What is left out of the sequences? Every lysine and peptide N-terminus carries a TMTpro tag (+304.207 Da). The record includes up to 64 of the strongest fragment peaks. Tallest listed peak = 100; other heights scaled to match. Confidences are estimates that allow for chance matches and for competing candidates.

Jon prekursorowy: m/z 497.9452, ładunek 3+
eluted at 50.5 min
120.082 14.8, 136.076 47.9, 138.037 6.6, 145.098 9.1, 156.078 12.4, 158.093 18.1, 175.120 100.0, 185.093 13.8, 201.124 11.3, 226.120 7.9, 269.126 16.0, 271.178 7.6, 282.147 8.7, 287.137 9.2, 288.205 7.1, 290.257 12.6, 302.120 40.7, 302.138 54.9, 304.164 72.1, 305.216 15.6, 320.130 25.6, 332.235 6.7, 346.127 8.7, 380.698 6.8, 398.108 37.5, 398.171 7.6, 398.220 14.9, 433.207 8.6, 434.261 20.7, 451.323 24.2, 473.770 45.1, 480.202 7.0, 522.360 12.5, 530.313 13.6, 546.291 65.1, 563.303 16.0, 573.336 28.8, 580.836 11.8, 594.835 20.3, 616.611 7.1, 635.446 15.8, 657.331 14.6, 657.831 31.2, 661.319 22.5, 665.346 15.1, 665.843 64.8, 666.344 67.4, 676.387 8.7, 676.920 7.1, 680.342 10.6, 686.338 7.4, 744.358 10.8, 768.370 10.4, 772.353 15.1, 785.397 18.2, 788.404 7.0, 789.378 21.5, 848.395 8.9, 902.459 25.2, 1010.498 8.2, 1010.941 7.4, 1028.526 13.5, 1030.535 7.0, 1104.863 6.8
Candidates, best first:
1. ERLQDLEER (prob. 99%)
Matched intensity: 39%; Bond coverage: 8 of 8
Labelled peaks: 175.120 (y(1)), 304.164 (y(2)), 546.291 (y(4)), 473.770 (b(5) 2+), 573.336 (b(2)-NH3), 902.459 (y(7)), 661.319 (y(5)), 789.378 (y(6)), 434.261 (b(1)), 594.835 (b(7) 2+), 158.093 (y(1)-NH3), 305.216 (intact tag), 772.353 (y(6)-NH3), 530.313 (b(6) 2+), 287.137 (y(2)-NH3), 433.207 (y(3))

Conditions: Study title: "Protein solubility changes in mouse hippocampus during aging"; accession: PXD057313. Species of origin: Mus musculus. Sample conditions: run type: fraction series; material: hippocampus; fraction: 20. Cleavage enzyme: trypsin. The spectra come from Orbitrap Exploris 480, and fragmentation was by HCD.